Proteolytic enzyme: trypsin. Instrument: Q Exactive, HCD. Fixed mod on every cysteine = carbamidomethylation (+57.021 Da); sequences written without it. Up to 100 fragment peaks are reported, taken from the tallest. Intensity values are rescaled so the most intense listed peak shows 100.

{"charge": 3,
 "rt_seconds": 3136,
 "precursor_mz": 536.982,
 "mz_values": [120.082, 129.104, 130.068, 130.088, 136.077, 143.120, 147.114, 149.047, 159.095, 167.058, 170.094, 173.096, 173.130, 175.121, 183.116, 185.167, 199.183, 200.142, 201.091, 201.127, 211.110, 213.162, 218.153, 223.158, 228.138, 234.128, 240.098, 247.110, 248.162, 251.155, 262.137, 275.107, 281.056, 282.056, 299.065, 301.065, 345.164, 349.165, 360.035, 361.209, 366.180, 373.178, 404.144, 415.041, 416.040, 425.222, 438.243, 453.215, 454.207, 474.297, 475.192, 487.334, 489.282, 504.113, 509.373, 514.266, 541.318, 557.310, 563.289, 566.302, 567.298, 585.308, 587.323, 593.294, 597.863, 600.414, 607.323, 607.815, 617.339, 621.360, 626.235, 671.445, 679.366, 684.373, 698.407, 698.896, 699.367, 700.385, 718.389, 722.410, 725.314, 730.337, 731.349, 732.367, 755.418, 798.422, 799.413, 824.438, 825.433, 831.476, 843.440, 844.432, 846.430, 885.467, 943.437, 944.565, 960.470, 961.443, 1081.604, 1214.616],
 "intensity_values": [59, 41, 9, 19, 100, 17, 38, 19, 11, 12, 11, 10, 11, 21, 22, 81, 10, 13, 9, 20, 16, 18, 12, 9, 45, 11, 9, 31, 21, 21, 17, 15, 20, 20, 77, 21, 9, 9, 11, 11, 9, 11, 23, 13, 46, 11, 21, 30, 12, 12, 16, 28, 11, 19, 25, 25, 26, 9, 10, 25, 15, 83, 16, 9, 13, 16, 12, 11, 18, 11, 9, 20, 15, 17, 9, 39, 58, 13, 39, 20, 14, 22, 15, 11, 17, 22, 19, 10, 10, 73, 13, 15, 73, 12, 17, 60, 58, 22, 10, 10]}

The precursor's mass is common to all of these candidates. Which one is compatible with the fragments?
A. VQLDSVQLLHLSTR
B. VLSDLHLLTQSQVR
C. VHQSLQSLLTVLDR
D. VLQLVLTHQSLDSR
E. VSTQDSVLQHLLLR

VLSDLHLLTQSQVR, labeled B. In terms of matched b and y ions, the counts are 3 for A, 11 for B, 2 for C, 3 for D and 2 for E.

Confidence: very high, 99%
Identified fragments: 185.167 (a2) | 831.476 (y7) | 944.565 (y8) | 698.896 (y12++) | 718.389 (y6) | 541.318 (y9++) | 175.121 (y1) | 213.162 (b2) | 617.339 (y5) | 755.418 (y13++) | 700.385 (y6-H2O) | 597.863 (y10++) | 489.282 (y4) | 1081.604 (y9)